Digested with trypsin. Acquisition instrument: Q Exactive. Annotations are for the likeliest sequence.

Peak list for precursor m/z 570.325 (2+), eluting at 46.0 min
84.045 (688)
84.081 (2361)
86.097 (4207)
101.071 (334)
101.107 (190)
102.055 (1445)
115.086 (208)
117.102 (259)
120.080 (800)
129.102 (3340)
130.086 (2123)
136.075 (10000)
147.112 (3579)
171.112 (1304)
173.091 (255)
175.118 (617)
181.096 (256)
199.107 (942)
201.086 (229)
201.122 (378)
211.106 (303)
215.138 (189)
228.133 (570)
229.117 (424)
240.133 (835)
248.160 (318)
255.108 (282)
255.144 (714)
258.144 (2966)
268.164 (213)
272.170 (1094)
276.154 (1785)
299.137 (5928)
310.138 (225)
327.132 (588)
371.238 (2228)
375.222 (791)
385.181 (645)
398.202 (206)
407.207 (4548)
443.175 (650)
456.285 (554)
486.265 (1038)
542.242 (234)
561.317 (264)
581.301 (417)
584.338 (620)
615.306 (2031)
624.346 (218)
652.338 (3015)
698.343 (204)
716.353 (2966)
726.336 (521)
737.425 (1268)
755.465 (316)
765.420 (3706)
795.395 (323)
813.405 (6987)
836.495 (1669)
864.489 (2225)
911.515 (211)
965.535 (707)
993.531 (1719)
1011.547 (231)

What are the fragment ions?
147.11,y1
276.15,y2
375.22,y3
755.47,y7
456.29,y8++
385.18,b3
581.30,b5
652.34,b6
765.42,b7
864.49,b8
993.53,b9
129.10,y1-H2O
130.09,y1-NH3
258.14,y2-H2O
201.09,a2
624.35,a6
737.43,a7
836.50,a8
965.54,a9
561.32,prec-H2O++
268.16,internal PVA
84.05,immonium E-H2O
84.08,immonium K-NH3
86.10,immonium L/I
101.11,immonium K
102.06,immonium E

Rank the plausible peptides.
(ac)-ADRPVAIVEK
Est. probability: 99%
Another precursor seems to contribute: YYPTEDVPR, charge 2, m/z 570.27; its peaks: y1 175.12, y2 272.17, b2 327.13, y3 371.24, y4 486.27, y5 615.31, y6 716.35, y7 813.41